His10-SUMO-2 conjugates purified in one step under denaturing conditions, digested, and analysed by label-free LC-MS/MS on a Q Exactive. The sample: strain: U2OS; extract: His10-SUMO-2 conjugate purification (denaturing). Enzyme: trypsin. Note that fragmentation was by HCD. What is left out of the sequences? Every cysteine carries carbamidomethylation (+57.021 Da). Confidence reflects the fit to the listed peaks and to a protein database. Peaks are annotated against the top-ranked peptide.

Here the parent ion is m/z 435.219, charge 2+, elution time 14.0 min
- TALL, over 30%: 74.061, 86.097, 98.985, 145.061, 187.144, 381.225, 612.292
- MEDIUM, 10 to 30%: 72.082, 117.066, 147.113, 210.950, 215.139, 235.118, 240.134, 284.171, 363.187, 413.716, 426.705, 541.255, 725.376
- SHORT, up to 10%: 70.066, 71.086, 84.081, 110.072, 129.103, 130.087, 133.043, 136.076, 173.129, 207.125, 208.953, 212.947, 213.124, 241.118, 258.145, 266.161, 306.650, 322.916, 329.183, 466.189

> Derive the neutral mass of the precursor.
868.423 Da = 2 × (m/z − 1.00728).

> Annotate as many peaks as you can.
147.113: y1+; 284.171: y2+; 381.225: y3+; 541.255: y4+; 612.292: y5+; 306.650: y5++; 725.376: y6+; 363.187: y6++; 145.061: b1+; 258.145: b2+; 329.183: b3+; 129.103: y1-H2O+; 130.087: y1-NH3+; 266.161: y2-H2O+; 240.134: b2-H2O+; 117.066: a1+; 426.705: parent-NH3++; 207.125: PH-CO internal; 235.118: PH internal; 466.189: ACPH internal; 70.066: immonium P; 74.061: immonium T; 84.081: immonium K-NH3; 86.097: immonium L/I; 110.072: immonium H; 133.043: immonium C(cam)

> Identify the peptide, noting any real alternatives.
#1 (carb)-TIACPHK (prob. 99%)

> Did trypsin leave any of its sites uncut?
No, none.